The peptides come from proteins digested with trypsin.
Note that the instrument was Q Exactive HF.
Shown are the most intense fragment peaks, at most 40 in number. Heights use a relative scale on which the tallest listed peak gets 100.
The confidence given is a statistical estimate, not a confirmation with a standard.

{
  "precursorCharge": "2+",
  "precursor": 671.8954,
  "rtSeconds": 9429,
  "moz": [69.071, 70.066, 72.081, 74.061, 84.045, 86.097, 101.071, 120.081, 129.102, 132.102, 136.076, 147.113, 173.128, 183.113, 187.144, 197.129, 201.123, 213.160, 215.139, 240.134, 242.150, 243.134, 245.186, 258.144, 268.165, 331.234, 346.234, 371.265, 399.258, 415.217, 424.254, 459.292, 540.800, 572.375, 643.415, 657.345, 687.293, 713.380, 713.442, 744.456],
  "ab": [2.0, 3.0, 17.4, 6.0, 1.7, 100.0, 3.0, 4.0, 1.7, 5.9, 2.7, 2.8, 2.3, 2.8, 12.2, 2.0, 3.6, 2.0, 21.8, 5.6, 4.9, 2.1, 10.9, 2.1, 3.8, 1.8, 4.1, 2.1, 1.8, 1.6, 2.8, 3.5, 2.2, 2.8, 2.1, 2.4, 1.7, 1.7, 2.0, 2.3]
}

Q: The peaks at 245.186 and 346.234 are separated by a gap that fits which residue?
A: The step is 101.048; threonine (T) has residue mass 101.048 and matches it.

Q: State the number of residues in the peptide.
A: Peptide length = 13 residues.

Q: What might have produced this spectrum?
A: {"ITAIEELAGVTIL": 0.99}

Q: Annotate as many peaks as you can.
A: 86.097 [imm. L/I], 215.139 [b2], 72.081 [imm. V], 187.144 [a2], 245.186 [y2], 74.061 [imm. T], 132.102 [y1], 240.134 [int(GVT-H2O)], 242.150 [int(LAG)], 346.234 [y3], 268.165 [b3-H2O], 201.123 [int(VT)], 183.113 [int(VT-H2O)], 657.345 [b6], 173.128 [int(VT-CO)], 258.144 [int(GVT)], 243.134 [int(IE)], 371.265 [a4], 197.129 [b2-H2O], 399.258 [b4], 84.045 [imm. E-H2O], 415.217 [int(TAIE)]

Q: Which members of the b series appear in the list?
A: b2, b4 and b6.

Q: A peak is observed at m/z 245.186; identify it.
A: The peak at m/z 245.186 is y2: the last 2 residues (IL), charge 1+.